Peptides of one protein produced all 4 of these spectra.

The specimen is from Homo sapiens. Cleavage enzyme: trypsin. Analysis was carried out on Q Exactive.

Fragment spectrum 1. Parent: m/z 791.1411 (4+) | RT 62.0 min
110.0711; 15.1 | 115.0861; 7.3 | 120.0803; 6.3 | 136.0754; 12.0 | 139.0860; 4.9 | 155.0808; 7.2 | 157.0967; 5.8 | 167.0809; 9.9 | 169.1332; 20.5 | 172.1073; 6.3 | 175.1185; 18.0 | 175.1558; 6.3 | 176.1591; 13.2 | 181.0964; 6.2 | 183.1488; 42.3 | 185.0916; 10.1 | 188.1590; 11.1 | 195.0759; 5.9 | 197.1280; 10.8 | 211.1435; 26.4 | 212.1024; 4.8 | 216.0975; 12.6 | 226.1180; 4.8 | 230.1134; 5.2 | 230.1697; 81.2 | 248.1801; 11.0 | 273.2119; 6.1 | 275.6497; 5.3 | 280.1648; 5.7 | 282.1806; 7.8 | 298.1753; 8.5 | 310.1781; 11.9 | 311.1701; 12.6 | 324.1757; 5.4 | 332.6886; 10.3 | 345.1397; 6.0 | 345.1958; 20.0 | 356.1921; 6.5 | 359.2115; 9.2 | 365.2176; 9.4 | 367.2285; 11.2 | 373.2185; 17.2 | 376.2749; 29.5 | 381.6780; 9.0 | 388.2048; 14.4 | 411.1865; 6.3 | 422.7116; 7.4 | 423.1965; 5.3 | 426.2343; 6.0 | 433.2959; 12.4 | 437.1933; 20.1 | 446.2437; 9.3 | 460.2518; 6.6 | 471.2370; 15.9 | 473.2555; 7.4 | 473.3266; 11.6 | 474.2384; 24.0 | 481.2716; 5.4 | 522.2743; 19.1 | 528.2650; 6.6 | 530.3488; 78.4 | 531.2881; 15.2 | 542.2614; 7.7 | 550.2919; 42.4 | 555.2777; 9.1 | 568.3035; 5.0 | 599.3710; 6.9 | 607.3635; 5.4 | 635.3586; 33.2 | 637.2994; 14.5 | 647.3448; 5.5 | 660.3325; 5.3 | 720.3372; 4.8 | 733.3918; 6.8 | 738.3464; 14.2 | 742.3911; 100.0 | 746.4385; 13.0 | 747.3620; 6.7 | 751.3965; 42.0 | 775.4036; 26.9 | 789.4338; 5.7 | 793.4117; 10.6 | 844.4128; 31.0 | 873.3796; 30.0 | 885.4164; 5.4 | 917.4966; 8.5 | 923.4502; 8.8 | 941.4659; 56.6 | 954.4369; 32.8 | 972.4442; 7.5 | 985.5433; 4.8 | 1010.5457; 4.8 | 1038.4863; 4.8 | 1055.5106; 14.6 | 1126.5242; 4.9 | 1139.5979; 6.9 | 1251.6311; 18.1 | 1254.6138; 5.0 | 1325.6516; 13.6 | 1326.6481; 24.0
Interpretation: (+229.16)-HGGS(+79.97)PQPLATTPLSQEPVNPPSEASPTR
Estimated confidence: very high
Peaks accounted for:
230.1697 → whole tag
941.4659 → y9
550.2919 → b4-98
844.4128 → y8
873.3796 → b6
775.4036 → b6-98
437.1933 → b6(2+)
1251.6311 → y12
175.1185 → y1
373.2185 → y3
471.2370 → y9(2+)
531.2881 → y5
110.0711 → imm. H
1055.5106 → y10
388.2048 → b6-98(2+)
311.1701 → PVN internal
367.2285 → b1
555.2777 → PLSQE internal
923.4502 → y9-18
298.1753 → PLS internal
282.1806 → PLA internal
542.2614 → b8(2+)
422.7116 → y8(2+)
747.3620 → y7
460.2518 → y4
356.1921 → y3-17
411.1865 → PPSE internal
345.1397 → SQE internal
426.2343 → PLSQ internal
280.1648 → PLS-18 internal
647.3448 → b5-98
481.2716 → b3
324.1757 → b5-98(2+)
275.6497 → b4-98(2+)
660.3325 → y6
985.5433 → b8-98
1038.4863 → y10-17

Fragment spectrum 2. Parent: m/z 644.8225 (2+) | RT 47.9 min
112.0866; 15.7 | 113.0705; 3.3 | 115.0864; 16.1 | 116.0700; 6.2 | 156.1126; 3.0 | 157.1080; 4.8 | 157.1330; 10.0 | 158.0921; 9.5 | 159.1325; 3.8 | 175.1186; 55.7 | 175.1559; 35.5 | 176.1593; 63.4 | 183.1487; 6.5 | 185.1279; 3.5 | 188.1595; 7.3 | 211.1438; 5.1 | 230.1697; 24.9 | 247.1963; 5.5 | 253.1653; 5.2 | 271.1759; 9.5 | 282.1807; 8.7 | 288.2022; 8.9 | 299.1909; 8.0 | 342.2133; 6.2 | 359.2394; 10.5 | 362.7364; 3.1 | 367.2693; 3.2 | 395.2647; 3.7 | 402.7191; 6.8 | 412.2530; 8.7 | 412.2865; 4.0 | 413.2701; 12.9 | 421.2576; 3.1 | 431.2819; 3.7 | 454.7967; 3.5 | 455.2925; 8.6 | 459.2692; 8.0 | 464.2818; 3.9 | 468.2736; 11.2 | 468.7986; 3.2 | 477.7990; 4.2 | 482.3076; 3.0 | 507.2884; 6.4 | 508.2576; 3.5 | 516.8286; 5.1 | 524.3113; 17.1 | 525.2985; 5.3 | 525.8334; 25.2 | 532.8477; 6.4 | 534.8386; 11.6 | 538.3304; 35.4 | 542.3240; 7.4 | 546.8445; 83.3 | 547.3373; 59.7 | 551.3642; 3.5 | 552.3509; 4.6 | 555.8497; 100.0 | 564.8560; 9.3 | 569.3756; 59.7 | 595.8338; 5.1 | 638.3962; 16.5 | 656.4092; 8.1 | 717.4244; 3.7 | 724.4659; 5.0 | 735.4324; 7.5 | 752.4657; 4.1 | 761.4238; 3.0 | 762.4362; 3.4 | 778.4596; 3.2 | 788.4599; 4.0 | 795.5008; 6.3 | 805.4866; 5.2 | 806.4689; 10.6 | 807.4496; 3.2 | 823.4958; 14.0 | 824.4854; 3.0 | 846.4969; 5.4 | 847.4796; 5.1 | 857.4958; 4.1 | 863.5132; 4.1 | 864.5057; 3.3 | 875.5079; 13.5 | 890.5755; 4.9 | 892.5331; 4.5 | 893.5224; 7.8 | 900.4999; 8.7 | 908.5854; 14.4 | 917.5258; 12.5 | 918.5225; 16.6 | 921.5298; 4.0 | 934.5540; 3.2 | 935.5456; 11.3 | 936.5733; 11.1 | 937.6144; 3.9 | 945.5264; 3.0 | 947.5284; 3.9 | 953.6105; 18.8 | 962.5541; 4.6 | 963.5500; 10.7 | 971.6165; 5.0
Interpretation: (+229.16)-S(+79.97)RS(+79.97)PLAIR
Estimated confidence: very high
Peaks accounted for:
569.3756 → y5
175.1186 → y1
230.1697 → whole tag
638.3962 → y6-98
112.0866 → imm. R-17
359.2394 → y3
271.1759 → y2-17
158.0921 → y1-17
288.2022 → y2
455.2925 → b2-98
342.2133 → y3-17
595.8338 → precursor-98(2+)
157.1080 → y1-18
552.3509 → y5-17

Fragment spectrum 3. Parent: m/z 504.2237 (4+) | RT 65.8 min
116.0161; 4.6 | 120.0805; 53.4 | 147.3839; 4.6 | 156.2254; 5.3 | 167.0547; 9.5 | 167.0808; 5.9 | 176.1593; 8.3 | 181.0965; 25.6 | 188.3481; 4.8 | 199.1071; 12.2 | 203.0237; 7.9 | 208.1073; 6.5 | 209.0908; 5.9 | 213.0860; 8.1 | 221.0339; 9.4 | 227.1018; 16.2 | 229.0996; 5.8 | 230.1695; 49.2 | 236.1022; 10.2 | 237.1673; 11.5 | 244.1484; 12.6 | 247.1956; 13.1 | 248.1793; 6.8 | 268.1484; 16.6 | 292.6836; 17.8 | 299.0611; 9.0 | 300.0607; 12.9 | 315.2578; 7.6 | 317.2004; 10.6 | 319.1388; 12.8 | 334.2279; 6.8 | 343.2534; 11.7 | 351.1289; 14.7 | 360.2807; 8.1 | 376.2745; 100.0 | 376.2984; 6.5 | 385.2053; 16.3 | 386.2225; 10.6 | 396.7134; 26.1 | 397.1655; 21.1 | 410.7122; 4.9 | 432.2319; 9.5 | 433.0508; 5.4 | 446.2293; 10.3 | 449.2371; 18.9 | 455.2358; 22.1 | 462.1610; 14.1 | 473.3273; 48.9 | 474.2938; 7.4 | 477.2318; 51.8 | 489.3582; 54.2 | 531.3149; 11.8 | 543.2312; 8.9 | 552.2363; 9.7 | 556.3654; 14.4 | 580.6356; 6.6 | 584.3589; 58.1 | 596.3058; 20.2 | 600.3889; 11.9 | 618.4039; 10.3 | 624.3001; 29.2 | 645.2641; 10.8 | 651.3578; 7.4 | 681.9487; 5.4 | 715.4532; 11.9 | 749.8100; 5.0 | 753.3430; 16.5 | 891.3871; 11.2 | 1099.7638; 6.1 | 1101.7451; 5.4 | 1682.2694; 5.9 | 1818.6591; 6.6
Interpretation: (+229.16)-SC(+57.02)FES(+79.97)S(+79.97)PDPELK(+229.16)
Estimated confidence: very high
Peaks accounted for:
376.2745 → y1
489.3582 → y2
120.0805 → imm. F
477.2318 → b2
230.1695 → whole tag
624.3001 → b3
596.3058 → a3
449.2371 → a2
753.3430 → b4
715.4532 → y4
600.3889 → y3-18
317.2004 → b1
618.4039 → y3

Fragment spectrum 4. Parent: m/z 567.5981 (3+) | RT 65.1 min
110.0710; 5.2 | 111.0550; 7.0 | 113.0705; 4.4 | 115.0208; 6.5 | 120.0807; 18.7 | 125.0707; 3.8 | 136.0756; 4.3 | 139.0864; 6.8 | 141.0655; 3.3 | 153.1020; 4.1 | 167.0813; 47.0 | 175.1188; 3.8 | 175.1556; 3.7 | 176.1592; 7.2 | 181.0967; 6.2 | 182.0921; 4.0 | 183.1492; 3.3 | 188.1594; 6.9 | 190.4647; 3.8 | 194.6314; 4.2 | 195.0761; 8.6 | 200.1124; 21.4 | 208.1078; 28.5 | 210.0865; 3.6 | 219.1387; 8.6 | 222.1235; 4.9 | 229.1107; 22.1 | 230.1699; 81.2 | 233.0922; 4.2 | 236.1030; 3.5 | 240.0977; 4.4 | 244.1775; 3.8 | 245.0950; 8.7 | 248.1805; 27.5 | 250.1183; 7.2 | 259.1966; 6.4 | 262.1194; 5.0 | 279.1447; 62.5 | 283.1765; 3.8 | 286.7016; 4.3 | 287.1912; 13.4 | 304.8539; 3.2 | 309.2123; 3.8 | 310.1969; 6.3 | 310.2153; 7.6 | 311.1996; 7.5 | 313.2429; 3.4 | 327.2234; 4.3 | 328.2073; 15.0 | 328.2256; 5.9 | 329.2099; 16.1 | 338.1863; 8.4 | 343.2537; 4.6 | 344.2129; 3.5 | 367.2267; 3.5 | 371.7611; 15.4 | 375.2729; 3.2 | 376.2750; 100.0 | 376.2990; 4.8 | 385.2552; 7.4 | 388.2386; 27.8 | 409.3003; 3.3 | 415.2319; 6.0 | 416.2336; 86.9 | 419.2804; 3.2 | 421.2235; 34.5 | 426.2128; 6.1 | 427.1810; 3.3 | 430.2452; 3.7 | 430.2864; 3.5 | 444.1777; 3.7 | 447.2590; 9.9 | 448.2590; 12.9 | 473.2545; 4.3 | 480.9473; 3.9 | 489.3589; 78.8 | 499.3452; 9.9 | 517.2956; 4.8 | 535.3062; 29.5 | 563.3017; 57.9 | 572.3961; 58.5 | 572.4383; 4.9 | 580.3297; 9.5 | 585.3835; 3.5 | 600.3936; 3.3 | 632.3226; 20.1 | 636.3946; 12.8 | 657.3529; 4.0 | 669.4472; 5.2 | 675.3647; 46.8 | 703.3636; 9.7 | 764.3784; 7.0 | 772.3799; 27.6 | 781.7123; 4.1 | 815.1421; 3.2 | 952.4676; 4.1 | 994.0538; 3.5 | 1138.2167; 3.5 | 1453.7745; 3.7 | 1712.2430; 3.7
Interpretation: (+229.16)-GEFS(+79.97)AS(+79.97)PM(+15.99)LK(+229.16)
Estimated confidence: very high
Peaks accounted for:
376.2750 → y1
416.2336 → b2
230.1699 → whole tag
489.3589 → y2
572.3961 → y3-64
563.3017 → b3
535.3062 → a3
388.2386 → a2
632.3226 → b4-98
120.0807 → imm. F
287.1912 → b1
636.3946 → y3
703.3636 → b5-98
259.1966 → a1
669.4472 → y4-64
367.2267 → y4(2+)

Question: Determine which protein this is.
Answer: Serine/arginine repetitive matrix protein 2 (SRRM2, Q9UQ35).